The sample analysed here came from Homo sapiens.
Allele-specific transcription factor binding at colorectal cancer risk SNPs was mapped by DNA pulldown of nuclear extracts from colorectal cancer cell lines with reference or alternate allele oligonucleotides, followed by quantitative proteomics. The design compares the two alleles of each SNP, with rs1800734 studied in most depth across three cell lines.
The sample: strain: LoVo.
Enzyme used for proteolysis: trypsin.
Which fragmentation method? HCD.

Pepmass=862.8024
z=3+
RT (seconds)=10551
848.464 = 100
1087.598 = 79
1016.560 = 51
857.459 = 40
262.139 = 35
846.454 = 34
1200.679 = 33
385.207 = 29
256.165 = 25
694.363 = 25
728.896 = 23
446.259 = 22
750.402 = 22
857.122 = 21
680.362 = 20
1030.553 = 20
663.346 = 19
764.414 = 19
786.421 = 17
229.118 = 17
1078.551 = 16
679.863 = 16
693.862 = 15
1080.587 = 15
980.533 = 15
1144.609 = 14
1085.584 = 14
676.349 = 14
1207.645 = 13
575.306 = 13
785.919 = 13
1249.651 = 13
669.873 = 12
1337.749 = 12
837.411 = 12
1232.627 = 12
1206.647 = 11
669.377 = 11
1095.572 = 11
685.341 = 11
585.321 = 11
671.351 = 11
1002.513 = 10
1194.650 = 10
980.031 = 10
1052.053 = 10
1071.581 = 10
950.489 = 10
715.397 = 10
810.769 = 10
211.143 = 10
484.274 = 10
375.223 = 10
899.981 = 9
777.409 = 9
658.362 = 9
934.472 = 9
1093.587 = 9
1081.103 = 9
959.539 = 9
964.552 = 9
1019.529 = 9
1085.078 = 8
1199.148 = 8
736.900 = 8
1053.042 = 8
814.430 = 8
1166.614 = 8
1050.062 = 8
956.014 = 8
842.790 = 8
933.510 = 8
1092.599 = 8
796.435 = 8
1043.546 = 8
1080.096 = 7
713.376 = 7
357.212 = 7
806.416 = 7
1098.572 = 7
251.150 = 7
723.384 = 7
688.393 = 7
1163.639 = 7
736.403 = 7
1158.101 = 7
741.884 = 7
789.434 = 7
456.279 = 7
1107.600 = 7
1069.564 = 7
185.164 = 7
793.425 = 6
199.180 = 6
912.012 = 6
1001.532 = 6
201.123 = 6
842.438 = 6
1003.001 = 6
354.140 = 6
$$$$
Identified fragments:
201.123,int VT
229.118,int VE
251.150,int HL
256.165,b3
262.139,y2
354.140,int THD
357.212,y3-H2O
375.223,y3
385.207,b4
446.259,y4
456.279,a5
484.274,b5
575.306,y5
585.321,b6
669.377,y13^2
669.873,y13^2 isotope
676.349,y6
685.341,b12-NH3^2
693.862,b12^2
694.363,b12^2 isotope
741.884,b13-NH3^2
750.402,b13^2
777.409,b14-NH3^2
785.919,b14^2
786.421,b14^2 isotope
789.434,y7
810.769,y22^3
814.430,b15^2
837.411,b8
846.454,y8
857.122,prec-NH3^3
857.459,prec-NH3^3 isotope
950.489,b9
959.539,y9
1001.532,y18^2
1016.560,y10
1043.546,y19-NH3^2
1052.053,y19^2
1078.551,b10
1087.598,y11
1092.599,y20-H2O^2
1200.679,y12
1206.647,y22-H2O^2
1232.627,b11-NH3
1249.651,b11
1337.749,y13
Best hit: GVVEVTHDLQK(carb)HLAGLGLTEAIDK (99%)
Formula: C113H188N32O37 | Theoretical neutral mass: 2585.3813 Da | Precursor error: +1.6 ppm | Share of listed intensity explained: 55% | Neutral mass: 2585.385 Da | Order not fixed by the main ion series: G1-V2, H7-D8, D23-K24